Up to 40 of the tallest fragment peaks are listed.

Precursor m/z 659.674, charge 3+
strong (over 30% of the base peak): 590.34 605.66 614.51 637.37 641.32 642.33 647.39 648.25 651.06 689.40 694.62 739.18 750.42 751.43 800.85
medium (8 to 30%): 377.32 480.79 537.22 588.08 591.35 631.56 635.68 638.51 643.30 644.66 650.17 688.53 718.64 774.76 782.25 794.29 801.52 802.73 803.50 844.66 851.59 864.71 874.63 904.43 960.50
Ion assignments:
377.32 y3 +SDR
590.34 y5 +NV
689.40 y6 +V
803.50 y7 +N
904.43 y8 +T
614.51 y11++ +PLL
637.37 b5
750.42 b6 +I
960.50 b8 +PL
480.79 b8++
537.22 b9++ +L
588.08 b10++ +T
694.62 b12++ +NV
800.85 b14++ +NV
844.66 b15++ +S
718.64 y13-H2O++
864.71 y15-H2O++
591.35 y5 M+1
Putative IDs:
1. C[Carbamidomethyl]AEYLIPLLTNVNVSDR, 99%
Chemical formula: C86H141N23O28S
Calculated mass: 1976.0037 Da
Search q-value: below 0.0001
Residues the ladder does not order: C1-L5, P7-L8, N13-V14, D16-R17

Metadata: The origin of the sample is Magallana gigas. Proteolytic enzyme: trypsin. Fragments were measured at unit resolution, so match them within 0.5 m/z.